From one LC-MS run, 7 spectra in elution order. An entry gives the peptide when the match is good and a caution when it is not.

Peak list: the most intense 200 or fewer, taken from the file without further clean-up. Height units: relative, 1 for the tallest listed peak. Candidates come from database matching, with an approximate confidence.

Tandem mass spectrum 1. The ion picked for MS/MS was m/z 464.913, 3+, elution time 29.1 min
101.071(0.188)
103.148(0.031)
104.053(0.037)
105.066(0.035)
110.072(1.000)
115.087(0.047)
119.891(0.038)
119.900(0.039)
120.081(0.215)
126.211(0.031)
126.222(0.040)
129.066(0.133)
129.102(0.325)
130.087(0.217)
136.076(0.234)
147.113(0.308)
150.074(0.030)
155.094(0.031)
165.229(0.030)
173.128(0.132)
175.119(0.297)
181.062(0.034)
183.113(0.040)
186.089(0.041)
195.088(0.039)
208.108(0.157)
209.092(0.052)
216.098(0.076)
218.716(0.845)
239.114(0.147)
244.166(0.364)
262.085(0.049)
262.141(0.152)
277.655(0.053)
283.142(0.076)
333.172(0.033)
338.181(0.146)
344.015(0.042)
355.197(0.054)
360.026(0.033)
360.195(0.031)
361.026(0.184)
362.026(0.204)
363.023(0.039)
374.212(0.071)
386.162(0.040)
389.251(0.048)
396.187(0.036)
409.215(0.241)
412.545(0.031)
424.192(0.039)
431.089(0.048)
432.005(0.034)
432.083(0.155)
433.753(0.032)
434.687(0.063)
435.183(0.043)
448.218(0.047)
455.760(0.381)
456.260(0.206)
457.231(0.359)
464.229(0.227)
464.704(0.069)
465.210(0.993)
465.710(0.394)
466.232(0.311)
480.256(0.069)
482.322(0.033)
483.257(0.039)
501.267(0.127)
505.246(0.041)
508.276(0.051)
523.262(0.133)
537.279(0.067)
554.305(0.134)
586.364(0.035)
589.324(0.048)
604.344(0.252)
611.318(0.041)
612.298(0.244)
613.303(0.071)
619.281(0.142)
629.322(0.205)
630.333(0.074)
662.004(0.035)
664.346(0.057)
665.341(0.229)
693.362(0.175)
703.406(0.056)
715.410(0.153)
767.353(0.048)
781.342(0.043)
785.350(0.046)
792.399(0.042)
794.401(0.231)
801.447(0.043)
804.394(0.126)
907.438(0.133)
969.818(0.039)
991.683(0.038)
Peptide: SLHAAGQVQEQPK
Reliability: near certain
Chemical formula: C59H97N19O20
Theoretical neutral mass: 1391.7157 Da
Backbone bonds with an ion: 9 of 12
Observed mass: 1391.717 Da
Residues whose order the peaks leave open: S1-H3, E10-Q11
Peak annotations:
147.113,y(1)+
244.166,y(2)+
501.267,y(4)+
629.322,y(5)+
338.181,b(3)+
409.215,b(4)+
480.256,b(5)+
537.279,b(6)+
665.341,b(7)+
333.172,b(7)++
129.102,y(1)-H2O+
130.087,y(1)-NH3+
355.197,y(3)-NH3+
483.257,y(4)-H2O+
611.318,y(5)-H2O+
612.298,y(5)-NH3+
183.113,b(2)-H2O+
173.128,a(2)+
101.071,imm Q
110.072,imm H
613.303,y(5)-NH3+ M+1

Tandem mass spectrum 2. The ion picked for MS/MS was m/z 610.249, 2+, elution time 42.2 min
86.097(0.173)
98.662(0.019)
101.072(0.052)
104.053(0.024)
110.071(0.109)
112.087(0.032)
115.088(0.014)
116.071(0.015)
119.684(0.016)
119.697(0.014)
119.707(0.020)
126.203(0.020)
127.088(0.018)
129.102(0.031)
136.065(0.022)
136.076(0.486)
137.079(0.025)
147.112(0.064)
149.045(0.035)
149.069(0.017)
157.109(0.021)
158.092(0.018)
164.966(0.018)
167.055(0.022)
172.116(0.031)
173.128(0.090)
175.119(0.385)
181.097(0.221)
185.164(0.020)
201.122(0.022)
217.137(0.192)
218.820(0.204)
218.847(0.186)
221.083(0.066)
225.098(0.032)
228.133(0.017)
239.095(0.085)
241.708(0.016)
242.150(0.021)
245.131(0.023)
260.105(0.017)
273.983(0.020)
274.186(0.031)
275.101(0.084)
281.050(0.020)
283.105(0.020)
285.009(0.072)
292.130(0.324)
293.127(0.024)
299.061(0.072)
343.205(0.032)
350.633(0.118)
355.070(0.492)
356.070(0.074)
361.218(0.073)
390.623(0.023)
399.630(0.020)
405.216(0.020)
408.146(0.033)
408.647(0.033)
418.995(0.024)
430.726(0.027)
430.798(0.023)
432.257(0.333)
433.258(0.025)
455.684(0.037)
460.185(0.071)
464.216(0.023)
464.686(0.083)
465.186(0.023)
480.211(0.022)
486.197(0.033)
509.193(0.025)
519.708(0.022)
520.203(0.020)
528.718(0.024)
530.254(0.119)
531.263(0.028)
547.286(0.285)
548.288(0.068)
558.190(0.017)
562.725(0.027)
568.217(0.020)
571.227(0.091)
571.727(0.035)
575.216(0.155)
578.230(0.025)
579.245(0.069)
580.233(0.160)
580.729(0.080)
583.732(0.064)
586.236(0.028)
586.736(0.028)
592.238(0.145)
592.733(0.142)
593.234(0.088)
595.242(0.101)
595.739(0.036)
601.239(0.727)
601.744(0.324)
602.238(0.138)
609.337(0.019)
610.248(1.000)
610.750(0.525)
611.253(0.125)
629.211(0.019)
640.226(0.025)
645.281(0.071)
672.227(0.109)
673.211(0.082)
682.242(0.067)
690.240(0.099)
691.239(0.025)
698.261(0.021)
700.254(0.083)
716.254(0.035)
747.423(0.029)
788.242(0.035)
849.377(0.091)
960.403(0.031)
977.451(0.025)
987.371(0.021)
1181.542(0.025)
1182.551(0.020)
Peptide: YQLDDDASVR plus a calcium ion in place of two protons (+37.947 Da), site not determined
Reliability: very likely
Observed mass: 1218.483 Da
Peak annotations:
175.119,y(1)+
274.186,y(2)+
361.218,y(3)+
432.257,y(4)+
547.286,y(5)+
700.254,y(6)+
350.633,y(6)++
408.146,y(7)++
464.686,y(8)++
528.718,y(9)++
292.130,b(2)+
405.216,b(3)+
673.211,b(5)+
788.242,b(6)+
157.109,y(1)-H2O+
158.092,y(1)-NH3+
343.205,y(3)-H2O+
530.254,y(5)-NH3+
682.242,y(6)-H2O+
399.630,y(7)-NH3++
455.684,y(8)-H2O++
519.708,y(9)-H2O++
520.203,y(9)-NH3++
275.101,b(2)-NH3+
601.239,precursor-H2O++
610.248,precursor++
242.150,internal-QL
86.097,imm L/I
101.072,imm Q
112.087,imm R-NH3
136.076,imm Y
137.079,imm Y M+1
408.647,y(7)++ M+1
433.258,y(4)+ M+1
465.186,y(8)++ M+1
531.263,y(5)-NH3+ M+1
548.288,y(5)+ M+1
601.744,precursor-H2O++ M+1
610.750,precursor++ M+1
611.253,precursor++ M+2

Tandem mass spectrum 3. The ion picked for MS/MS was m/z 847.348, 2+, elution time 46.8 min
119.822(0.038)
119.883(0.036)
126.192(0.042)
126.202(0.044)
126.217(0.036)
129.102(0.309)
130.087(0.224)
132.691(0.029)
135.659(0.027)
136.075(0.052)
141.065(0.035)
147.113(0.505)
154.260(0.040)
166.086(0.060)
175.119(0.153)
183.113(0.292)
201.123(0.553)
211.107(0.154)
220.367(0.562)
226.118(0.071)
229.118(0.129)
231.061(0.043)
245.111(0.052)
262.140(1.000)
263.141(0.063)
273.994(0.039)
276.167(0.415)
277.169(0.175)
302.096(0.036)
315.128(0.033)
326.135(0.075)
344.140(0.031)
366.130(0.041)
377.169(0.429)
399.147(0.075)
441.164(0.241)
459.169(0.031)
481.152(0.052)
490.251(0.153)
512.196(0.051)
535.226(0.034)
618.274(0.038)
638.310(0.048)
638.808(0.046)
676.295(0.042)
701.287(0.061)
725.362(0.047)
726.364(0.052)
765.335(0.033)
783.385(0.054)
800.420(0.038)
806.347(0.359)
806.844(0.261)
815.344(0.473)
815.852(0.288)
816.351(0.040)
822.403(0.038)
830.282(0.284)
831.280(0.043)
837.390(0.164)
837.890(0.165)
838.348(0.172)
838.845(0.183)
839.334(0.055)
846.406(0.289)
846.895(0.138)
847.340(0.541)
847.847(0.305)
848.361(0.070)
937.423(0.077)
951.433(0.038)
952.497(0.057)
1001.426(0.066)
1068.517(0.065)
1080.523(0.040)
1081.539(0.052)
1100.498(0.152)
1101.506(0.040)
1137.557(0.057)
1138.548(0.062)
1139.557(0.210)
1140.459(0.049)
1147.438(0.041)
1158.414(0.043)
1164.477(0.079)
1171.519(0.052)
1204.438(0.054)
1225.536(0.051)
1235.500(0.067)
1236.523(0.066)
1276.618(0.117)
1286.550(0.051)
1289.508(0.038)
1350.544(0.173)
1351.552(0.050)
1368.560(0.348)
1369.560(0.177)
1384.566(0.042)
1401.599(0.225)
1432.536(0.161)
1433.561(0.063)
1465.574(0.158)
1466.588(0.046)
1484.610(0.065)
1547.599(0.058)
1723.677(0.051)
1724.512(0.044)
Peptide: EVDDAYDQM(+15.99)VIDDK and a sodium ion in place of a proton (+21.982 Da), position not fixed by the fragments
Reliability: very likely
Observed mass: 1692.681 Da
Peak annotations:
147.113,y(1)+
262.140,y(2)+
377.169,y(3)+
490.251,y(4)+
1001.426,y(8)+
1164.477,y(9)+
1235.500,y(10)+
618.274,y(10)++
1350.544,y(11)+
1465.574,y(12)+
229.118,b(2)+
344.140,b(3)+
459.169,b(4)+
830.282,b(7)+
1204.438,b(10)+
1432.536,b(12)+
1547.599,b(13)+
129.102,y(1)-H2O+
130.087,y(1)-NH3+
245.111,y(2)-NH3+
937.423,y(8)-CH4SO+
1147.438,y(9)-NH3+
1171.519,y(10)-CH4SO+
1286.550,y(11)-CH4SO+
211.107,b(2)-H2O+
326.135,b(3)-H2O+
441.164,b(4)-H2O+
512.196,b(5)-H2O+
1368.560,b(12)-CH4SO+
201.123,a(2)+
815.344,precursor-CH4SO++
838.348,precursor-H2O++
231.061,internal-DD
302.096,internal-DDA
136.075,imm Y
263.141,y(2)+ M+1
815.852,precursor-CH4SO++ M+1
816.351,precursor-CH4SO++ M+2
831.280,b(7)+ M+1
838.845,precursor-H2O++ M+1
1351.552,y(11)+ M+1
1369.560,b(12)-CH4SO+ M+1
1466.588,y(12)+ M+1

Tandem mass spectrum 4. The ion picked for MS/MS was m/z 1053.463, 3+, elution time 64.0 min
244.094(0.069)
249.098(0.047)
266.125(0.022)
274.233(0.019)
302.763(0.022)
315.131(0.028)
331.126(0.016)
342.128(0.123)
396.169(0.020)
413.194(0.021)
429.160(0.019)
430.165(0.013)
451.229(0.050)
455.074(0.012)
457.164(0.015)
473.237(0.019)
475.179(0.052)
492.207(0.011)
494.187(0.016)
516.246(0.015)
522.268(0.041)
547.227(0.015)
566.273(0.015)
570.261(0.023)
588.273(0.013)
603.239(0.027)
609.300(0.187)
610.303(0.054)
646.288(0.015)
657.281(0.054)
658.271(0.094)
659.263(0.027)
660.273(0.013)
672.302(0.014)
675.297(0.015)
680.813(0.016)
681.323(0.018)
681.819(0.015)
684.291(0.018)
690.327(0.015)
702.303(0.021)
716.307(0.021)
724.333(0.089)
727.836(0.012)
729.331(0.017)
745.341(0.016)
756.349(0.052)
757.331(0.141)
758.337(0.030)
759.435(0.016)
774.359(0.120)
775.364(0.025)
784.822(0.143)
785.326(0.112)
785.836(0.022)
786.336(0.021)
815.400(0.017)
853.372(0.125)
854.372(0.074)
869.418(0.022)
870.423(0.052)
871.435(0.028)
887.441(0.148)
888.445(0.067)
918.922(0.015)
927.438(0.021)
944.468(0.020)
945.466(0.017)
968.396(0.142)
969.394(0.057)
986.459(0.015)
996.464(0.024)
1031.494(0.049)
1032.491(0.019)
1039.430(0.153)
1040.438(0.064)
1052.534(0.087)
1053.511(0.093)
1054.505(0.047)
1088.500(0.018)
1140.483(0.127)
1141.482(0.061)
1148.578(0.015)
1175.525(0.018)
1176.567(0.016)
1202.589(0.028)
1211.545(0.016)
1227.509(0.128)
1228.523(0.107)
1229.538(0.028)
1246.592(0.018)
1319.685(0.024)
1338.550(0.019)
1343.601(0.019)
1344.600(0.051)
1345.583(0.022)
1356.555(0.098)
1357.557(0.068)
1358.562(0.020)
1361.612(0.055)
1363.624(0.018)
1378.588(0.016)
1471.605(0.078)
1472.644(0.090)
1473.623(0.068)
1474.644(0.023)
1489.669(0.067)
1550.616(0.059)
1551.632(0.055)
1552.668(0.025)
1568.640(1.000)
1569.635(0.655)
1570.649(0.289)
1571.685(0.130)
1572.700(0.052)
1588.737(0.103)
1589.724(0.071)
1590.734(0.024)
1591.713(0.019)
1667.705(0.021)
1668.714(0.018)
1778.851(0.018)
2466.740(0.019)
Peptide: QHFFDVLGSGSADQVPDESTADEDSAFER isolated at M+2
Reliability: near certain
Chemical formula: C134H194N36O53
Theoretical neutral mass: 3155.3592 Da
Backbone bonds with an ion: 22 of 28
Observed mass: 3157.367 Da (M+2 peak)
Residues whose order the peaks leave open: Q1-H2, F4-D5, G10-S11, P16-D17, F27-R29
Peak annotations:
451.229,y(3)+
522.268,y(4)+
609.300,y(5)+
724.333,y(6)+
853.372,y(7)+
968.396,y(8)+
1039.430,y(9)+
1140.483,y(10)+
1227.509,y(11)+
1356.555,y(12)+
1568.640,y(14)+
784.822,y(14)++
1667.705,y(15)+
266.125,b(2)+
413.194,b(3)+
675.297,b(5)+
774.359,b(6)+
887.441,b(7)+
944.468,b(8)+
1031.494,b(9)+
516.246,b(9)++
588.273,b(11)++
1246.592,b(12)+
1361.612,b(13)+
1489.669,b(14)+
745.341,b(14)++
1588.737,b(15)+
1338.550,y(12)-H2O+
1550.616,y(14)-H2O+
249.098,b(2)-NH3+
396.169,b(3)-NH3+
657.281,b(5)-H2O+
658.271,b(5)-NH3+
756.349,b(6)-H2O+
757.331,b(6)-NH3+
870.423,b(7)-NH3+
927.438,b(8)-NH3+
1343.601,b(13)-H2O+
1344.600,b(13)-NH3+
672.302,b(13)-H2O++
1472.644,b(14)-NH3+
244.094,internal-DQ
315.131,internal-ADQ
331.126,internal-GSAD
342.128,internal-PDE
429.160,internal-PDES
547.227,internal-HFFD
610.303,y(5)+ M+1
758.337,b(6)-NH3+ M+1
775.364,b(6)+ M+1
785.326,y(14)++ M+1
854.372,y(7)+ M+1
888.445,b(7)+ M+1
945.466,b(8)+ M+1
969.394,y(8)+ M+1
1032.491,b(9)+ M+1
1040.438,y(9)+ M+1
1141.482,y(10)+ M+1
1228.523,y(11)+ M+1
1357.557,y(12)+ M+1
1358.562,y(12)+ M+2
1551.632,y(14)-H2O+ M+1
1569.635,y(14)+ M+1
1570.649,y(14)+ M+2
1668.714,y(15)+ M+1

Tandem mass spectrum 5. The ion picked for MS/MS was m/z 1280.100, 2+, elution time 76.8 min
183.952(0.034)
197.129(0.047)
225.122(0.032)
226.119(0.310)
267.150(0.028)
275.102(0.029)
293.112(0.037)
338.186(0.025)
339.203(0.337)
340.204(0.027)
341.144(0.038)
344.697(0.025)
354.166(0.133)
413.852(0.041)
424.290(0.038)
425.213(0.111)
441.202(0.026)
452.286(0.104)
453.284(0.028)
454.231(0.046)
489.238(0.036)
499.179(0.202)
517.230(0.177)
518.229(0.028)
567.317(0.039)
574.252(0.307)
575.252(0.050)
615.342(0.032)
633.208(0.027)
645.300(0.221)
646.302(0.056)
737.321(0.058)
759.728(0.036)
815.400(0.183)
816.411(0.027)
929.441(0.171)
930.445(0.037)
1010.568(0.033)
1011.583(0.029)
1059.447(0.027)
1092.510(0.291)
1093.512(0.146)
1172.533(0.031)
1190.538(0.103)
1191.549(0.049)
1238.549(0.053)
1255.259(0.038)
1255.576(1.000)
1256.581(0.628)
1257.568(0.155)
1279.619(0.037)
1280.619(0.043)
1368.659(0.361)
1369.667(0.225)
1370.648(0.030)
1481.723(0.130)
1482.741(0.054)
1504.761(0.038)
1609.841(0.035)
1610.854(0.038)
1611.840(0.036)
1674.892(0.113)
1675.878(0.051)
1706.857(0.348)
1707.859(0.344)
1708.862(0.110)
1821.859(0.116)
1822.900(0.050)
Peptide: QIEM(+15.99)GYDPQLIYYNGIGYSYR
Reliability: near certain
Chemical formula: C117H167N27O36S
Theoretical neutral mass: 2558.1788 Da
Backbone bonds with an ion: 11 of 20
Observed mass: 2558.185 Da
Residues whose order the peaks leave open: Q1-Y6, P8-Q9, G15-I16, G17-Y18, Y20-R21
Peak annotations:
338.186,y(2)+
425.213,y(3)+
645.300,y(5)+
815.400,y(7)+
929.441,y(8)+
1092.510,y(9)+
1255.576,y(10)+
1368.659,y(11)+
1481.723,y(12)+
1706.857,y(14)+
1821.859,y(15)+
1238.549,y(10)-NH3+
225.122,b(2)-NH3+
354.166,b(3)-NH3+
454.231,b(4)-CH4SO+
226.119,internal-PQ
339.203,internal-PQL
341.144,internal-DPQ
452.286,internal-PQLI
340.204,internal-PQL M+1
646.302,y(5)+ M+1
930.445,y(8)+ M+1
1093.512,y(9)+ M+1
1256.581,y(10)+ M+1
1369.667,y(11)+ M+1
1707.859,y(14)+ M+1
1708.862,y(14)+ M+2

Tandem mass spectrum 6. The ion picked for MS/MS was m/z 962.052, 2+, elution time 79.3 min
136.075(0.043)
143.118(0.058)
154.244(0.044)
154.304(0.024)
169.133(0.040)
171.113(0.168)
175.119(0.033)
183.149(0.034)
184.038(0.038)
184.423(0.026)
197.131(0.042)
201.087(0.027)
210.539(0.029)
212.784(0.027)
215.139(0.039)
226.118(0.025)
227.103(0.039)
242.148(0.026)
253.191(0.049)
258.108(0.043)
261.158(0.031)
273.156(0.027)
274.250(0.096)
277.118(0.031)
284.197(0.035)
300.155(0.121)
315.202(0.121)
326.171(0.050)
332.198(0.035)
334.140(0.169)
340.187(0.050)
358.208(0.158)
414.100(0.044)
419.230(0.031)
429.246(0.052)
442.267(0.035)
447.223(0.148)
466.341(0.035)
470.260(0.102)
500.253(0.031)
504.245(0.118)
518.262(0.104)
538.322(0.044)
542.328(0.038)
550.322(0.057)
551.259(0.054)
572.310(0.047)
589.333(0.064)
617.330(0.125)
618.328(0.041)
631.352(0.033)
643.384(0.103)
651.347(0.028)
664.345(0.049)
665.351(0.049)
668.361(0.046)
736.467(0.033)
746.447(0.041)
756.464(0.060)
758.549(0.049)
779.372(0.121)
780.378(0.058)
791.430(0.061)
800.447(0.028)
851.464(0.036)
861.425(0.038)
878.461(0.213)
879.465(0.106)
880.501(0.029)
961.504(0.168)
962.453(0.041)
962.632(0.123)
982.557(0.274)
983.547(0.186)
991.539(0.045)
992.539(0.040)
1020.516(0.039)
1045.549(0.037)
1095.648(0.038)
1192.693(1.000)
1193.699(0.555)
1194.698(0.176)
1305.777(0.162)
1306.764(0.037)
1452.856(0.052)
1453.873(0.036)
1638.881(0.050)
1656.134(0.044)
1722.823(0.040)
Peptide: AVIGEFLPLPEITLNPAK isolated at M+1
Reliability: near certain
Chemical formula: C91H148N20O25
Theoretical neutral mass: 1921.0925 Da
Backbone bonds with an ion: 11 of 17
Observed mass: 1922.089 Da (M+1 peak)
Residues whose order the peaks leave open: A1-V2, G4-E5, P10-E11, I12-T13, P16-K18
Peak annotations:
315.202,y(3)+
429.246,y(4)+
542.328,y(5)+
756.464,y(7)+
982.557,y(9)+
1095.648,y(10)+
1192.693,y(11)+
1305.777,y(12)+
1452.856,y(13)+
171.113,b(2)+
284.197,b(3)+
470.260,b(5)+
617.330,b(6)+
143.118,a(2)+
442.267,a(5)+
589.333,a(6)+
215.139,internal-IT
227.103,internal-PE
261.158,internal-FL
277.118,internal-EF
300.155,internal-IGE
334.140,internal-GEF
340.187,internal-LPE
447.223,internal-IGEF
550.322,internal-PLPEI
668.361,internal-PEITLN
618.328,b(6)+ M+1
1193.699,y(11)+ M+1
1194.698,y(11)+ M+2

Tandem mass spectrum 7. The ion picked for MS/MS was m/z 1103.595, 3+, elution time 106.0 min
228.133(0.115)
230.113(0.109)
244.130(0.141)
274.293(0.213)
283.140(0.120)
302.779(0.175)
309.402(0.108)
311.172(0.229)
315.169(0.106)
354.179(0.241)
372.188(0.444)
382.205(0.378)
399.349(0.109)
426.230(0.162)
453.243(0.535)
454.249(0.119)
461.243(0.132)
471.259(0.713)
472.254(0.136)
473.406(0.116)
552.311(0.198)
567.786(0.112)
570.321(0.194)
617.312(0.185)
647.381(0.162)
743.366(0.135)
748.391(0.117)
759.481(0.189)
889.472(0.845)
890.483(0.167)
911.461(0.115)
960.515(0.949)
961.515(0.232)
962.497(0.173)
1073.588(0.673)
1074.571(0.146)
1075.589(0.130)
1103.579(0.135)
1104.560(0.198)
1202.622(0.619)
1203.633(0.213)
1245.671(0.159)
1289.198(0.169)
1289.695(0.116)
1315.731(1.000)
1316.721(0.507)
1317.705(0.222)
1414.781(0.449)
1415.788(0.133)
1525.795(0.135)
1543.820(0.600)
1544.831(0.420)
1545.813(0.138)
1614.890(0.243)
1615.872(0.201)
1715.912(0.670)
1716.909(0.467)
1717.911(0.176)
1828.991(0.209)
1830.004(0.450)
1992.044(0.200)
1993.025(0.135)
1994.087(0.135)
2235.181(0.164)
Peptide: VGATAAVYSAAILEYLTAEVLELAGNASK(+57.02)DLK
Reliability: likely
Other candidates: VGATAAVYSAAILEYLTAEVLELAGNASKDLK(+57.02), long shot
Observed mass: 3307.763 Da
Peak annotations, taking the likeliest candidate:
647.381,y(5)+
889.472,y(8)+
960.515,y(9)+
1073.588,y(10)+
1202.622,y(11)+
1315.731,y(12)+
1414.781,y(13)+
1543.820,y(14)+
1614.890,y(15)+
1715.912,y(16)+
1828.991,y(17)+
1992.044,y(18)+
228.133,b(3)+
471.259,b(6)+
570.321,b(7)+
962.497,b(11)+
1075.589,b(12)+
1317.705,b(14)+
1994.087,b(20)+
472.254,y(9)-NH3++
1525.795,y(14)-H2O+
311.172,b(4)-H2O+
382.205,b(5)-H2O+
453.243,b(6)-H2O+
552.311,b(7)-H2O+
230.113,internal-GAT
244.130,internal-ATA
454.249,b(6)-H2O+ M+1
890.483,y(8)+ M+1
961.515,y(9)+ M+1
1203.633,y(11)+ M+1
1415.788,y(13)+ M+1
1544.831,y(14)+ M+1
1716.909,y(16)+ M+1
1717.911,y(16)+ M+2
1830.004,y(17)+ M+1

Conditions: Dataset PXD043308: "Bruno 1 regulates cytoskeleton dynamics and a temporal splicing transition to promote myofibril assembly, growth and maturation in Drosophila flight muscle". Sampled organism(s): Drosophila melanogaster. Conditions of this sample: material: flight muscle. The protease used was trypsin. Run on Q Exactive HF, fragmented with HCD.